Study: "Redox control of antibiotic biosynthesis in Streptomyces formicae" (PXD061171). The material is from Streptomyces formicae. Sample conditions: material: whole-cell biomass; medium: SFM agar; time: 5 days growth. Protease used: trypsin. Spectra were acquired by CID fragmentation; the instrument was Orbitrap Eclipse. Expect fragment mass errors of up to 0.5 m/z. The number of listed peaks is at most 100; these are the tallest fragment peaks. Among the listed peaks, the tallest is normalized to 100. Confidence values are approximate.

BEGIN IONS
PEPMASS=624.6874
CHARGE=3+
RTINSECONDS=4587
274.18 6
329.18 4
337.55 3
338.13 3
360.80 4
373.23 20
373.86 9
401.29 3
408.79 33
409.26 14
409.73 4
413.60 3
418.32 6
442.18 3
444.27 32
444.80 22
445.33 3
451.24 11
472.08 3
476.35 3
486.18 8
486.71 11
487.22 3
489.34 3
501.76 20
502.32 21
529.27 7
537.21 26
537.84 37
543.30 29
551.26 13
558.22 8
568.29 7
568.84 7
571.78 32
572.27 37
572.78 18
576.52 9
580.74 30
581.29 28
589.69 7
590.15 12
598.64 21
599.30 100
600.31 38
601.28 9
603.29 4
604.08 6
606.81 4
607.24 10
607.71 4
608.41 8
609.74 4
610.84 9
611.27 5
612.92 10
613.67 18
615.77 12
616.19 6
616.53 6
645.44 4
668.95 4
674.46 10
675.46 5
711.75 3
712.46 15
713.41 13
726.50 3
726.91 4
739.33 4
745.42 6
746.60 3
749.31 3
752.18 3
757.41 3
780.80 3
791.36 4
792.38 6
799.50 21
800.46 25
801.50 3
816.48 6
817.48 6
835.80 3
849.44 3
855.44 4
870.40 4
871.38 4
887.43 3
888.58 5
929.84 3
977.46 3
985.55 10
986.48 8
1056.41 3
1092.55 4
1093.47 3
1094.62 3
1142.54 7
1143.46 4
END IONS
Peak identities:
- 274.18: y2
- 502.32: y4
- 599.30: y5
- 712.46: y6
- 799.50: y7
- 985.55: y9
- 418.32: b1
- 489.34: b2
- 674.46: b4
- 745.42: b5
- 816.48: b6
- 408.79: b6++
- 887.43: b7
- 444.27: b7++
- 501.76: b8++
- 537.21: b9++
- 580.74: b10++
- 571.78: b10-H2O++
- 600.31: y5 iso1
- 675.46: b4 iso1
- 746.60: b5 iso1
Best match: [TMTpro]-LAGQAAADASLPLDVR - 99%
Modified residues: a TMTpro tag on the N-terminus
Molecular formula: C75[13C]7H139N21[15N]2O26
Calculated mass: 1871.0437 Da
Precursor mass error: -1.8 ppm
Bonds covered: 12 of 15
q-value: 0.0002
Organism: Streptomyces formicae
Order not fixed by the main ion series: G3-Q4, L13-D14, V15-R16